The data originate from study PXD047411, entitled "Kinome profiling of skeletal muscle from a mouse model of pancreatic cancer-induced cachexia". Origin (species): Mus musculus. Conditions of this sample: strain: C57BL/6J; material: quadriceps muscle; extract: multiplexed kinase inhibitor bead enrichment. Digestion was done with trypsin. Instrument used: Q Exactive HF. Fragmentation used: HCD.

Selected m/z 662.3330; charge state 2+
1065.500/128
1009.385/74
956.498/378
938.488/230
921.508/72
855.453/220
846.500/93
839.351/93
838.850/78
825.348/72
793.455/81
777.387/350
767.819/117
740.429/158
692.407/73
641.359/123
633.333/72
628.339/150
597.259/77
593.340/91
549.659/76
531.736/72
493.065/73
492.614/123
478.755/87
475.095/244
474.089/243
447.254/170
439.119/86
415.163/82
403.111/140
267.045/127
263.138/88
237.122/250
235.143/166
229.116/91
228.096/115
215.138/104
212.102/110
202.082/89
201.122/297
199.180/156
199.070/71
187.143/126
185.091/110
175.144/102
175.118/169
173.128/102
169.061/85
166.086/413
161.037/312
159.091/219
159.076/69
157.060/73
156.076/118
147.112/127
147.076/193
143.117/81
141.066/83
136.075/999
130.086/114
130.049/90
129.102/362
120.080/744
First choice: KGQVDLVDTMAF (99%)
PTMs: none | Molecular formula: C58H94N14O19S | Calculated mass: 1322.6540 Da | Mass error: -2.0 ppm | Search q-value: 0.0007 | Organism: Mus musculus | Order not shown by the fragments: K1-L6
Labelled peaks: 166.086: y1 | 237.122: y2 | 641.359: b6 | 740.429: b7 | 855.453: b8 | 956.498: b9 | 478.755: b9^2 | 938.488: b9-18 | 120.080: F immonium